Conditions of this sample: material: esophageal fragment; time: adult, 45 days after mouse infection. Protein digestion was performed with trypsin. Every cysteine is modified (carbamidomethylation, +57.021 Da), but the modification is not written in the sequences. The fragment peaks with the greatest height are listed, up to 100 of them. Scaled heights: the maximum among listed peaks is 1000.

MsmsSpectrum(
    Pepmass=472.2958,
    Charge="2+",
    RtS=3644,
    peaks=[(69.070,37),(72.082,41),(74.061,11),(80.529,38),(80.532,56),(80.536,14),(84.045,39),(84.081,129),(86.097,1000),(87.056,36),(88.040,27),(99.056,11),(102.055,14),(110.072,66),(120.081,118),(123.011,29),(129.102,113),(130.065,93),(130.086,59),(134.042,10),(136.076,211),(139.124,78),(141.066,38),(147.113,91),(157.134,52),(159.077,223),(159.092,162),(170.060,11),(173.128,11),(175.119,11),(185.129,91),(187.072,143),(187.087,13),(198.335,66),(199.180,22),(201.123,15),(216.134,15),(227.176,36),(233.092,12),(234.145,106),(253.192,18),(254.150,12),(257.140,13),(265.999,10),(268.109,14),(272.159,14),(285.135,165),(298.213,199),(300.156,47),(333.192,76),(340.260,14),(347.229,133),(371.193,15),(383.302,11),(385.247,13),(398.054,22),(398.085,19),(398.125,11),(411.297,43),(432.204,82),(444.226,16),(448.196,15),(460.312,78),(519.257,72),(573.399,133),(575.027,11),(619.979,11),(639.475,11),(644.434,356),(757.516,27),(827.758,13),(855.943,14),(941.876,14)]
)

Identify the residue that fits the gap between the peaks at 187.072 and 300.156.
With a residue mass of 113.084, leucine or isoleucine (L/I) matches the gap of 113.084.

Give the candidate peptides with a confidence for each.
  DAIALILSK (high, 99%)

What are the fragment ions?
86.097 [imm L/I], 644.434 [y6], 159.077 [a2], 298.213 [int(IAL)], 187.072 [b2], 347.229 [y3], 573.399 [y5], 84.081 [imm K-NH3], 129.102 [y1-H2O], 234.145 [y2], 185.129 [int(AI)], 147.113 [y1], 460.312 [y4], 130.086 [y1-NH3], 157.134 [int(AI-CO)], 300.156 [b3], 411.297 [int(IALI)], 227.176 [int(LI)], 88.040 [a1], 757.516 [y7], 199.180 [int(LI-CO)], 371.193 [b4], 216.134 [y2-H2O], 201.123 [int(LS)], 340.260 [int(LIL)], 272.159 [a3], 173.128 [int(LS-CO)]

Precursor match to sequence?
m/z calculated: 472.2948. Resulting error: +2.2 ppm.